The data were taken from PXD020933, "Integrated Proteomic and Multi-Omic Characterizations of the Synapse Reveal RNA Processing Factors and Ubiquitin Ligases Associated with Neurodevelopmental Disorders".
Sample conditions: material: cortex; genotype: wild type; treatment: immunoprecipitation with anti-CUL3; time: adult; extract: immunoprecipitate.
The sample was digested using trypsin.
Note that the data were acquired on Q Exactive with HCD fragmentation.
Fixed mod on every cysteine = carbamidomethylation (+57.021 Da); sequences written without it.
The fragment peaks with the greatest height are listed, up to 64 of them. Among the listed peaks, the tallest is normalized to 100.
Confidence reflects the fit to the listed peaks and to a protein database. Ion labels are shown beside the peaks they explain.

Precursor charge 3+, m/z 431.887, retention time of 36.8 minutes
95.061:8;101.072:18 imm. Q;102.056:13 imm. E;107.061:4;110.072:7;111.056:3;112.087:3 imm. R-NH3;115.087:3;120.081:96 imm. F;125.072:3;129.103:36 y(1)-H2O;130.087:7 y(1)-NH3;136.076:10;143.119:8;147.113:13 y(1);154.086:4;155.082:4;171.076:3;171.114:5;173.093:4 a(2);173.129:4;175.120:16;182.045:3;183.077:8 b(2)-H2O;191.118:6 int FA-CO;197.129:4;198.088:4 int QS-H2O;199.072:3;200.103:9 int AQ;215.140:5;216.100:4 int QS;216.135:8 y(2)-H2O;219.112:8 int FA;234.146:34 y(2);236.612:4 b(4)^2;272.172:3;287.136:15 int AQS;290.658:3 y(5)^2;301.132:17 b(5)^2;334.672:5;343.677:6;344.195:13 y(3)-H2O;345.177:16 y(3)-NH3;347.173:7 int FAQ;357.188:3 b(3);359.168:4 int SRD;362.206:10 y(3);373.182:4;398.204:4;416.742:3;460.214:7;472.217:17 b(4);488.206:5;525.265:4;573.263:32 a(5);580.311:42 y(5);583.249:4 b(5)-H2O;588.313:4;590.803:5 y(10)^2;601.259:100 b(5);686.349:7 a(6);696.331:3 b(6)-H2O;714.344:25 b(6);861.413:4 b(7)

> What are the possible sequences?
[+42.0106]-ASRDEIFAQSK
Assignment confidence: 0.90